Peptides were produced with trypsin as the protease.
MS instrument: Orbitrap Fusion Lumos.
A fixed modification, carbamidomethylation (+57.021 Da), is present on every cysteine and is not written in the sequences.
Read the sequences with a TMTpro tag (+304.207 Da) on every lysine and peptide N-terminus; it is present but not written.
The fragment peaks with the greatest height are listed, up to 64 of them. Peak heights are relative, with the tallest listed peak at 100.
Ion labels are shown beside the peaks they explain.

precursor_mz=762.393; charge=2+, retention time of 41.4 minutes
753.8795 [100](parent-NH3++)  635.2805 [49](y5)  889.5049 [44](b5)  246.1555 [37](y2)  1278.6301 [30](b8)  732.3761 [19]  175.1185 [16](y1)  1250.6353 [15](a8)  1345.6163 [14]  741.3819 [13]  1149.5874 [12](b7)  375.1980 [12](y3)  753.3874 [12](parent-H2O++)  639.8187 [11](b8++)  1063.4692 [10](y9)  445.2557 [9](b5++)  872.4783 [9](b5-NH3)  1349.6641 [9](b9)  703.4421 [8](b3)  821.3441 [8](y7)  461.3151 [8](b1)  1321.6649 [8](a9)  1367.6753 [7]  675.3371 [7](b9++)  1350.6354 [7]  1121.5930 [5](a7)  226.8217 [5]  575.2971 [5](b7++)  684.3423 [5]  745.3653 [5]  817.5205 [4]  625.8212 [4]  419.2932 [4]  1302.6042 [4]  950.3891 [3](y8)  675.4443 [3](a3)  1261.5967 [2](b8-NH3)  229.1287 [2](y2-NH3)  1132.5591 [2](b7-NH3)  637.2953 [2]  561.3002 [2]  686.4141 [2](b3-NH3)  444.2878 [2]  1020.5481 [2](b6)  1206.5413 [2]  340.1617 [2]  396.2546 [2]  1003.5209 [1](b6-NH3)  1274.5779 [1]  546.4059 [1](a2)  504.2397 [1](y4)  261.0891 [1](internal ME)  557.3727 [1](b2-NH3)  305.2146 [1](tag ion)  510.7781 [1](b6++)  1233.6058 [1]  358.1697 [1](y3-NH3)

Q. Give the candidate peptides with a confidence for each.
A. RIEADMEEAR
Estimated probability: 99%
Next best: nothing close

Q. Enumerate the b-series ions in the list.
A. b1, b3, b5, b6, b7, b8 and b9.

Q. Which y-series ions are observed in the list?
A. y1, y2, y3, y4, y5, y7, y8 and y9.

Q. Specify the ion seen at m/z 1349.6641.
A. At m/z 1349.6641 the ion is b9, which denotes the first 9 residues (RIEADMEEA), charge 1+.